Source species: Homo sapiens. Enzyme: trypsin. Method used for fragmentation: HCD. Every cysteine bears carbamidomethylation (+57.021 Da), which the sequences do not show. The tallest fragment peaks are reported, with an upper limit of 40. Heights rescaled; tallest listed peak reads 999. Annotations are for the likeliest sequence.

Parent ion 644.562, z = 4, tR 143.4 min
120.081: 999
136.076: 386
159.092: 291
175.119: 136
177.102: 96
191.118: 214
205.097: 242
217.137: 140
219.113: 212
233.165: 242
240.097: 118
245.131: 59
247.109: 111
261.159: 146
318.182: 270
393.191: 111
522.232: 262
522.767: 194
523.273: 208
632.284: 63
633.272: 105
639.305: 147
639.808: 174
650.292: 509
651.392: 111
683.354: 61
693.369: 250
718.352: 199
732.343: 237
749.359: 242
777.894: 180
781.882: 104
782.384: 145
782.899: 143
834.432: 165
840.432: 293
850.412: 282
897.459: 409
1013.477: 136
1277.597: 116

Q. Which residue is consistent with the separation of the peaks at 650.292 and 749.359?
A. A difference of 99.067 is observed; it matches valine (V), residue mass 99.068.

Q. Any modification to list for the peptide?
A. No, none.

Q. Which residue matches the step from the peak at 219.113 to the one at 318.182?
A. A difference of 99.069 is observed; it matches valine (V), residue mass 99.068.

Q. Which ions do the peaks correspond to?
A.
175.119	y1
393.191	y3
522.232	y4
650.292	y5
749.359	y6
850.412	y7
1013.477	y8
219.113	b2
318.182	b3
1277.597	b12
639.305	b12 2+
732.343	b13 2+
781.882	b14 2+
632.284	y5-H2O
633.272	y5-NH3
191.118	a2
120.081	imm(F)
136.076	imm(Y)
159.092	imm(W)
639.808	b12 2+ M+1
782.384	b14 2+ M+1

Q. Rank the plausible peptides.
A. AFVVPHSHMDVGWVYTVQESMR - 0.99